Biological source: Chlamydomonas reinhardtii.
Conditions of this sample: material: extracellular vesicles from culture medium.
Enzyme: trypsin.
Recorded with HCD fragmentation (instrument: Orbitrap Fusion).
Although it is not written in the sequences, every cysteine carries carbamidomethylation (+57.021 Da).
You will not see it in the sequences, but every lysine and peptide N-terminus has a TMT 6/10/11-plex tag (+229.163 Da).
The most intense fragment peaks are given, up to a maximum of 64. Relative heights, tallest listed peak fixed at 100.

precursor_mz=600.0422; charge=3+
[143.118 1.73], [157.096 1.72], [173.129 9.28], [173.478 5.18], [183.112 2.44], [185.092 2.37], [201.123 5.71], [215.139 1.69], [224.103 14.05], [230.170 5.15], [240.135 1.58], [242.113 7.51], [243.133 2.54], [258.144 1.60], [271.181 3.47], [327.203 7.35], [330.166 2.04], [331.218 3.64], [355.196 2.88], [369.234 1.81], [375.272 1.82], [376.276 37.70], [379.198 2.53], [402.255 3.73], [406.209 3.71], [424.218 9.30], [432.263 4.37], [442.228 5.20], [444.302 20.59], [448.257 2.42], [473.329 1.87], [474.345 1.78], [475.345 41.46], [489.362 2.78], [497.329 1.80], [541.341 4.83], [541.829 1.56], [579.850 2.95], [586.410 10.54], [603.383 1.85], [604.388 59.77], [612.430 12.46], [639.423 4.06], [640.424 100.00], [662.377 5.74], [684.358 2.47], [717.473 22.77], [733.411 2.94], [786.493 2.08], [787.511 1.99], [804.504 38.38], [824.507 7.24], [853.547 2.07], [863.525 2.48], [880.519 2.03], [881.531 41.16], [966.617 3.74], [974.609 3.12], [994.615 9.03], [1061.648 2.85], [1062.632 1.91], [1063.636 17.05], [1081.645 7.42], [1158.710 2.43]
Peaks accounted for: 376.276: y1; 475.345: y2; 604.388: y3; 717.473: y4; 804.504: y5; 974.609: y7; 1061.648: y8; 579.850: y9(2+); 331.218: b1; 444.302: b2; 640.424: b4; 824.507: b6; 881.531: b7; 994.615: b8; 1081.645: b9; 786.493: y5-H2O; 863.525: b7-H2O; 1063.636: b9-H2O; 612.430: a4; 966.617: a8; 157.096: internal PS-CO; 173.129: internal IS-CO; 183.112: internal IS-H2O; 185.092: internal PS; 201.123: internal IS; 215.139: internal IE-CO; 224.103: internal PSG-H2O; 240.135: internal SGI-H2O; 242.113: internal PSG; 243.133: internal IE; 258.144: internal SGI; 330.166: internal SIE; 355.196: internal PSGI; 442.228: internal PSGIS; 230.170: cleaved tag
Call: TLPVPSGISIEVK
Conf.: very high
Modified residues: only the fixed ones | Calculated monoisotopic mass: 1797.1017 Da | Matched intensity: 83% | Bond coverage: 11 of 12 | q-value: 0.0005 | Source protein: Large ribosomal subunit protein uL6 alpha-beta domain-containing protein (CHLRE_12g494050v5, A8JDP4) | Location: 9-21